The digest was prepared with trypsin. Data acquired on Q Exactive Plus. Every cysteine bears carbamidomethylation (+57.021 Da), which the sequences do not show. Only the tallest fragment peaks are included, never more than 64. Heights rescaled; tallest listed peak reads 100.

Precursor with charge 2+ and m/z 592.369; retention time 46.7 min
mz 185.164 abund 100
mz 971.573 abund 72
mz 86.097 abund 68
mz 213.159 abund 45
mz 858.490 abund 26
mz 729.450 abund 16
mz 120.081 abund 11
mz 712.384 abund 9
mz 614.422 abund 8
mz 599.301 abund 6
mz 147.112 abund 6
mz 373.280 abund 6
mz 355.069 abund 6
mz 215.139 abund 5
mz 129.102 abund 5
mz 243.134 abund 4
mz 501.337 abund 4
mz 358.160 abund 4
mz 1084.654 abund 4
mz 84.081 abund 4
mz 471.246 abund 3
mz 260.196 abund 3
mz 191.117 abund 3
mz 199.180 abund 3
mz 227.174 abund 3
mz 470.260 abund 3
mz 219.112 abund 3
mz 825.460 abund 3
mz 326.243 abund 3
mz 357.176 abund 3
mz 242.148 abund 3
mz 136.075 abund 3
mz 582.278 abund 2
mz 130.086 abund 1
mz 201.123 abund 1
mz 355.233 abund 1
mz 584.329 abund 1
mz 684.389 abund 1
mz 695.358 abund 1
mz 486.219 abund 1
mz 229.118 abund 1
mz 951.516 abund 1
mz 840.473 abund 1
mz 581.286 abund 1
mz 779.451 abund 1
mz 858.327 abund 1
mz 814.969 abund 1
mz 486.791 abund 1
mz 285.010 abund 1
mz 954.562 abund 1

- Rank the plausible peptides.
  VILEDLQLLK, probability 99%

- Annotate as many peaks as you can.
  {"84.081": "imm. K-NH3", "86.097": "imm. L/I", "129.102": "y1-H2O", "130.086": "y1-NH3", "147.112": "y1", "185.164": "a2", "199.180": "internal IL-CO", "201.123": "internal DL-CO", "213.159": "b2", "215.139": "internal LE-CO", "227.174": "internal IL", "229.118": "internal DL", "242.148": "internal LQ", "243.134": "internal LE", "260.196": "y2", "326.243": "b3", "355.233": "internal LQL", "357.176": "internal DLQ", "358.160": "internal LED", "373.280": "y3", "470.260": "internal DLQL", "471.246": "internal ILED", "486.219": "internal EDLQ", "501.337": "y4", "614.422": "y5", "729.450": "y6", "840.473": "y7-H2O", "858.490": "y7", "971.573": "y8", "1084.654": "y9"}

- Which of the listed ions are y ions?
  y1, y2, y3, y4, y5, y6, y7, y8 and y9.

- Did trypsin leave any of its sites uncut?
  There are none.

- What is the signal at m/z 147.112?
  At m/z 147.112 the ion is y1, which denotes the last residue (K), charge 1+.